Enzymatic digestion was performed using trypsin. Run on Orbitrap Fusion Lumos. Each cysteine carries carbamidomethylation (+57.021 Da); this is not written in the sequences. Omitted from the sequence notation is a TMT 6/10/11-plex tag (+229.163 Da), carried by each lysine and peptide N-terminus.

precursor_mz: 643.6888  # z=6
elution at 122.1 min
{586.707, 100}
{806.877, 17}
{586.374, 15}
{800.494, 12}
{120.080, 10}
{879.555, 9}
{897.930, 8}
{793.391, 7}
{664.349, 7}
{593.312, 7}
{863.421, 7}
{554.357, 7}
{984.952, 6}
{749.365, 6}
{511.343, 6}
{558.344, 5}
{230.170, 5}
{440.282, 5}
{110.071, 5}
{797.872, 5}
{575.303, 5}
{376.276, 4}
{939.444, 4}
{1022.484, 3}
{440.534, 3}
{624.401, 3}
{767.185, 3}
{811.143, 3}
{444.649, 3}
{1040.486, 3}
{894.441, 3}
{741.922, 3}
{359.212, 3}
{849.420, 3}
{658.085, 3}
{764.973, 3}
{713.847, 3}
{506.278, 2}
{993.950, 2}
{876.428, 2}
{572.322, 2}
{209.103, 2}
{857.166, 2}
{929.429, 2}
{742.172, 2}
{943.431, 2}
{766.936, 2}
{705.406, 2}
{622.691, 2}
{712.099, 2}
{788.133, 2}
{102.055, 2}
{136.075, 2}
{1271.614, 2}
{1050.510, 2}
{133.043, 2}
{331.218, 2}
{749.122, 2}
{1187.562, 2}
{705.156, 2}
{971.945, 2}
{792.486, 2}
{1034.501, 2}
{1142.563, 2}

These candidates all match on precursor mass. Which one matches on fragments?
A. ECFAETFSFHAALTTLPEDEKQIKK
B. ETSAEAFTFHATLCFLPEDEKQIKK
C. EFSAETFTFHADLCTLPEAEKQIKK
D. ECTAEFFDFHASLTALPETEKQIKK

(C)
Looking at matched b and y ions, we get 4 for A, 4 for B, 23 for C and 5 for D.

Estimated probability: 0.99
Assignments: 102.055 immonium E; 110.071 immonium H; 120.080 immonium F; 133.043 immonium C(cam); 209.103 int. HA; 230.170 cleaved tag; 331.218 a1; 359.212 b1; 376.276 y1; 444.649 y5^3+; 506.278 b2; 511.343 y7^3+; 554.357 y8^3+; 558.344 int. AEK; 575.303 b3-18; 586.707 y9^3+; 593.312 b3; 624.401 y10^3+; 658.085 y11^3+; 664.349 b4; 713.847 b10^2+; 749.122 y13^3+; 749.365 b11^2+; 793.391 b5; 797.872 b12-18^2+; 806.877 b12^2+; 811.143 y15^3+; 863.421 b13^2+; 876.428 b6-18; 879.555 y9^2+; 894.441 b6; 943.431 b14^2+; 984.952 b15-18^2+; 993.950 b15^2+; 1142.563 b8; 1271.614 b9-18